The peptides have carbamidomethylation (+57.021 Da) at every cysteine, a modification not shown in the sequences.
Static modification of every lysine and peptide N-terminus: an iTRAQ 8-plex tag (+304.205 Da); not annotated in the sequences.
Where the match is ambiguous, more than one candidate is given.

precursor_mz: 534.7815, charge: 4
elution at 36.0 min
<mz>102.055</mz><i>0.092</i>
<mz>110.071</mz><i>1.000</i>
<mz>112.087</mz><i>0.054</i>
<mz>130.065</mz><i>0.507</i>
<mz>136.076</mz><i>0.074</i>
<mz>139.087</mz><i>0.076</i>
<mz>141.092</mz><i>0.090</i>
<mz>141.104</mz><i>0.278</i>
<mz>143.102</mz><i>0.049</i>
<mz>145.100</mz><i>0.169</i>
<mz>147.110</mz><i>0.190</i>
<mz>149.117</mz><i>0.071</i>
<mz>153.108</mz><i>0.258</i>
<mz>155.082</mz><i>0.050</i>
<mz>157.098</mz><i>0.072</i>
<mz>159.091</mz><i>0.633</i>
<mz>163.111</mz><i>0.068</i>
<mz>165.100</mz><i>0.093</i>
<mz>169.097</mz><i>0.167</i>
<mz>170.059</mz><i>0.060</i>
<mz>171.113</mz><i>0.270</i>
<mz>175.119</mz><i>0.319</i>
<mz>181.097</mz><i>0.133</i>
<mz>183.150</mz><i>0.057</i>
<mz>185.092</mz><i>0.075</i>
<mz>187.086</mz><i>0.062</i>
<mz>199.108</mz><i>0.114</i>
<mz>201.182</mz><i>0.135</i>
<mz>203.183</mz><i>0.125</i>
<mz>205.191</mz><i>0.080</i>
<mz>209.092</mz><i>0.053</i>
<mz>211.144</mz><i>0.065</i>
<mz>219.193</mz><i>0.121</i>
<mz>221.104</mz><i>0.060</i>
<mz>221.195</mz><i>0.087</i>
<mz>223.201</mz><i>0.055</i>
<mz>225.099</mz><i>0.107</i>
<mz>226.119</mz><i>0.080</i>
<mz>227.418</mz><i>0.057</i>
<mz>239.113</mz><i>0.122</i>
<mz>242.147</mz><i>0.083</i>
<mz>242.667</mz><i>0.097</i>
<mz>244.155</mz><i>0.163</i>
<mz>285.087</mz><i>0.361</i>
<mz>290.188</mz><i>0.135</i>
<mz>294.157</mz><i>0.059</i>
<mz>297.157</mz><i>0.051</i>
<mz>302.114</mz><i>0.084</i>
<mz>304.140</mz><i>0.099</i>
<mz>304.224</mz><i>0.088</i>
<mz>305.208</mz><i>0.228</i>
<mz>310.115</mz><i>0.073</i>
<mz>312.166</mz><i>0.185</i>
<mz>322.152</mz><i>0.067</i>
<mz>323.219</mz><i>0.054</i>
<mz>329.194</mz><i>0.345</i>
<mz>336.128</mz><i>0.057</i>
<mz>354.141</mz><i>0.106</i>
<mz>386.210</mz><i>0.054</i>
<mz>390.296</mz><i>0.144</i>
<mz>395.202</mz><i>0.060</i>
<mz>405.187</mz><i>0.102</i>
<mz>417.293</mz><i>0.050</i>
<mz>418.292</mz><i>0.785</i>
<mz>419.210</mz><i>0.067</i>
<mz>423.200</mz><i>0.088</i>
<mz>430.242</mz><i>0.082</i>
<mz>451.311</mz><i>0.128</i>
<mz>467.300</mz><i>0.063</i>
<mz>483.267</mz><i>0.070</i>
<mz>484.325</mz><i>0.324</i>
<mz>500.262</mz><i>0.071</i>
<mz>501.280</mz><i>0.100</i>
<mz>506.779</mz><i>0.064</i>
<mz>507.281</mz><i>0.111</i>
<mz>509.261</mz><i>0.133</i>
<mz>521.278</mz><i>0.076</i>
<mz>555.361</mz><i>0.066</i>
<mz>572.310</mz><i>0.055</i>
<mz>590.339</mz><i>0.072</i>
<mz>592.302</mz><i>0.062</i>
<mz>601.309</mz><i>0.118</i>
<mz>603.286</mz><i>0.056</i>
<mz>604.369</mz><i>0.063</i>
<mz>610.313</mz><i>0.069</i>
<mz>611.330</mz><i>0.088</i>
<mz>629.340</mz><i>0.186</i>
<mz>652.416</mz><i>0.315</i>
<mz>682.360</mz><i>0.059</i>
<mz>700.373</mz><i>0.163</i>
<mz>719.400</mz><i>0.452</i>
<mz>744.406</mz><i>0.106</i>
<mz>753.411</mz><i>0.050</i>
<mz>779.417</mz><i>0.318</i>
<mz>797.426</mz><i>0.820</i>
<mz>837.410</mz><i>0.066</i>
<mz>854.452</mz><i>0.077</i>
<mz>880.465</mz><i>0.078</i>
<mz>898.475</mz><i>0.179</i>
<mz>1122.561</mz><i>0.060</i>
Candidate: IWDPTPSHTPAGAATPGR [almost certain, 99%]
Precursor error: -4.6 ppm
Intensity explained: 56%
Cleavages seen: 14 of 17
Measured neutral mass: 2135.097 Da
Residues the ladder does not order: P4-T5, S7-H8, P16-G17
What each peak is: immonium H (110.071); immonium R-NH3 (112.087); PG internal (155.082); PS-CO internal (157.098); immonium W (159.091); y3^2 (165.100); PA internal (169.097); PT-CO internal (171.113); y1 (175.119); PT-H2O internal (181.097); PS internal (185.092); PT internal (199.108); HT-H2O internal (221.104); SH internal (225.099); PAG internal (226.119); HT internal (239.113); PAGA internal (297.157); WD internal (302.114); PSH-H2O internal (304.140); y3-NH3 (312.166); PSH internal (322.152); y3 (329.194); a1 (390.296); b1 (418.292); TPSH internal (423.200); y4 (430.242); y5-H2O (483.267); y5 (501.280); y11-H2O^2 (509.261); y6 (572.310); y13-H2O^2 (601.309); b2 (604.369); y13^2 (610.313); y7-H2O (611.330); y7 (629.340); y8-H2O (682.360); y8 (700.373); b3 (719.400); y9-H2O (779.417); y9 (797.426); y10-H2O (880.465); y10 (898.475); y12 (1122.561)

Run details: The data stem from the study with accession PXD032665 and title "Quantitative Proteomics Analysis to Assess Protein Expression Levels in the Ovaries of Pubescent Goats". Source species: Capra hircus. Recorded for this sample: strain: Anhui white goat; material: ovary; itraq mix: prepubertal and pubertal ovaries. Digestion: trypsin. Tandem mass spectra were obtained on Q Exactive HF.